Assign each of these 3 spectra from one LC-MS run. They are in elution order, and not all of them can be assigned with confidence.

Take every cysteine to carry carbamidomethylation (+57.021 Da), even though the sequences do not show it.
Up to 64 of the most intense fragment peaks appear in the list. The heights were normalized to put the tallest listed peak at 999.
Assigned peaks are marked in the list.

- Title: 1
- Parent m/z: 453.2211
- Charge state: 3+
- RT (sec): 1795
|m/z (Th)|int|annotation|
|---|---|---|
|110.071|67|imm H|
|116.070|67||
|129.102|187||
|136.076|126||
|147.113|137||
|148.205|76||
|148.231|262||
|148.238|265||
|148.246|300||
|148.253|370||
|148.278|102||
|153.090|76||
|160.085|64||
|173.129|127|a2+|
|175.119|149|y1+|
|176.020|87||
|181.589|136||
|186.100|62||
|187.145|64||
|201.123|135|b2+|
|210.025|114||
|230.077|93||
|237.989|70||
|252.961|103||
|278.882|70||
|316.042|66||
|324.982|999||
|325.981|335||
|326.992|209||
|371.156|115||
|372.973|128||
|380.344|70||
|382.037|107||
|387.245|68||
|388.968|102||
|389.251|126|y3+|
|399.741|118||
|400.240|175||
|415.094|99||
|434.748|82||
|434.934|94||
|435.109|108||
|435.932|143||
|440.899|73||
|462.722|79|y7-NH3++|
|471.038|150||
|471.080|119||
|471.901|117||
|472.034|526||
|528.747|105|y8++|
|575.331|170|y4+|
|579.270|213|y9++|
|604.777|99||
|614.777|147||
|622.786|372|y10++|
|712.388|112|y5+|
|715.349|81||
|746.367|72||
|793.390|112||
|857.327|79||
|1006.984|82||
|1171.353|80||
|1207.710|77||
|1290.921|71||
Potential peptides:
- LSTDDNHWTLR, probability 95%
Modifications: none

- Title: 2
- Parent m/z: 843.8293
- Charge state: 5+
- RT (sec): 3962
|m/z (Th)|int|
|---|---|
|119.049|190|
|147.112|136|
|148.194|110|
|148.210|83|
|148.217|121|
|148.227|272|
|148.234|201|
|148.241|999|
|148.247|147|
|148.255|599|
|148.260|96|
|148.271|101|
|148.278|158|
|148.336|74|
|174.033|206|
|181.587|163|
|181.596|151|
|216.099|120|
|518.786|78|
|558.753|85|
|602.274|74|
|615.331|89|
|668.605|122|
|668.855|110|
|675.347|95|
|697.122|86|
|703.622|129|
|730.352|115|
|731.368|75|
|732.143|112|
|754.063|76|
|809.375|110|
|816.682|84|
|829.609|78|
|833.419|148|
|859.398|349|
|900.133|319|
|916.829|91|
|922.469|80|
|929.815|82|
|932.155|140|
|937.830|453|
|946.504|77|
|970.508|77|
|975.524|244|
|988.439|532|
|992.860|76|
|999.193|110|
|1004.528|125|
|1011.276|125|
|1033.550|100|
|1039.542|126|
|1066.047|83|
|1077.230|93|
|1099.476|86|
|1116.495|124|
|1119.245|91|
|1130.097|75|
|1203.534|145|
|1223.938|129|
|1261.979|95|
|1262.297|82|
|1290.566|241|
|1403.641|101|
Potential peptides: no reliable match

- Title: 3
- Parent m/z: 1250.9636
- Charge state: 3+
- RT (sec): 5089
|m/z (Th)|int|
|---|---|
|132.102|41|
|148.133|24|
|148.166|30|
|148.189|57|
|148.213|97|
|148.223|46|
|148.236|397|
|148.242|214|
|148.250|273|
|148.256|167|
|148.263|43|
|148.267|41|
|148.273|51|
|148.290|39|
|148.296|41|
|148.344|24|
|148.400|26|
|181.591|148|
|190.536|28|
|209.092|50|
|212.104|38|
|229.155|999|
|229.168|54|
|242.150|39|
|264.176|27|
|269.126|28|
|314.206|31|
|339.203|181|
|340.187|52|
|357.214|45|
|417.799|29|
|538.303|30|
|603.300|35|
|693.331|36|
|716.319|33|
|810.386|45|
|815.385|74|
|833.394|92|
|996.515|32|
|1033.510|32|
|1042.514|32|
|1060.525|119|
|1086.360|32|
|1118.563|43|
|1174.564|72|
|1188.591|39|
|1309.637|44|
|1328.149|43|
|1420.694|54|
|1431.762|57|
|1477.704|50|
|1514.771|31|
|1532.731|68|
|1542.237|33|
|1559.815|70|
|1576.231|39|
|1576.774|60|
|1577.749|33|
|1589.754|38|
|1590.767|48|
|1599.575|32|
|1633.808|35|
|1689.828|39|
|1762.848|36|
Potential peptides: none found

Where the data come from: Cleaved with trypsin. Measurements were performed with Orbitrap Eclipse as the instrument.